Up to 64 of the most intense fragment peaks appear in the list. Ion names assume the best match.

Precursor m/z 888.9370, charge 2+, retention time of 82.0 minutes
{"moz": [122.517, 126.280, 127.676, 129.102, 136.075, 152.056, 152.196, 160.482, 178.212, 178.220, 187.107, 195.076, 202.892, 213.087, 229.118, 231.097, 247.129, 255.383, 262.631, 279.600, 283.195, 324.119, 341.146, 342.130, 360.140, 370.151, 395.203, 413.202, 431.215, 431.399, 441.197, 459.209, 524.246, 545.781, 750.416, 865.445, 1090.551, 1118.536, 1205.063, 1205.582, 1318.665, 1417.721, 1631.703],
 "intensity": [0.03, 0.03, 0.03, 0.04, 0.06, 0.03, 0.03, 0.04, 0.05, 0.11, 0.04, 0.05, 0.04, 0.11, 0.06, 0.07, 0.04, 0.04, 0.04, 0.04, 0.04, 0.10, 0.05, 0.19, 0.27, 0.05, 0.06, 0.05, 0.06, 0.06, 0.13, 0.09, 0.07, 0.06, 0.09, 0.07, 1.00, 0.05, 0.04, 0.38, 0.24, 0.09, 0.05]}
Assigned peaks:
y3 +GRY	395.20
y4 +E	524.25
y6 +LL	750.42
y7 +D	865.45
y9 +PQ	1090.55
y9++	545.78
y10 +D	1205.58
y11 +I	1318.67
y12 +V	1417.72
b2 +ET	231.10
b3 +E	360.14
b4 +V	459.21
b2-H2O	213.09
b3-H2O	342.13
b4-H2O	441.20
a4	431.22
int EV	229.12
int DPQ	341.15
imm(Y)	136.08
Best hit: ETEVIDPQDLLEGRY, probability 99%
Molecular formula: C77H121N19O29 | Matched intensity: 74% | Organism: Homo sapiens

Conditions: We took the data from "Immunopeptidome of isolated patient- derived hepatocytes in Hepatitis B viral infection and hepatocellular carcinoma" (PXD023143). The biological source of the sample is Homo sapiens. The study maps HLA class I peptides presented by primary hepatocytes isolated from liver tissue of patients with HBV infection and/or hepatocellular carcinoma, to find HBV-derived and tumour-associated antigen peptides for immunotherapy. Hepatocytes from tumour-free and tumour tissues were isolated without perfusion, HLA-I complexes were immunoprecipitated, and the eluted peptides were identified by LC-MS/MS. Sample details: extract: HLA-I bound peptides (immunoprecipitation). There was no protease digestion in this experiment. The instrument was Orbitrap Fusion Lumos, and the fragmentation method was HCD.